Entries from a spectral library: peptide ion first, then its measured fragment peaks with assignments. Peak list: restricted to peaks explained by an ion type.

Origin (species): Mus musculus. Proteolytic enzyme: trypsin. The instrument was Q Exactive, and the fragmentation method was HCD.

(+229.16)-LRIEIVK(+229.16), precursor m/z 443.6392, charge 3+
(376.275, 100%) y(1)
(230.170, 82%) cleaved tag
(475.343, 67%) y(2)
(371.244, 48%) b(4)++
(724.454, 42%) b(4)-NH3
(482.328, 35%) b(2)-NH3
(595.412, 29%) b(3)-NH3
(102.055, 27%) Imm-E
(250.181, 26%) b(2)++
(588.433, 19%) y(3)
(343.254, 14%) b(1)
(741.480, 11%) b(4)
(837.539, 10%) b(5)-NH3
(717.471, 10%) y(4)
(427.785, 9%) b(5)++
(854.565, 8%) b(5)
(457.334, 8%) y(2)-H2O
(925.637, 7%) a(6)
(477.320, 7%) b(6)++
(830.553, 6%) y(5)
(953.631, 6%) b(6)
(699.458, 5%) y(4)-H2O
(215.139, 5%) int IE-CO
(243.134, 5%) int IE
(315.259, 5%) a(1)
Probability correct: 99%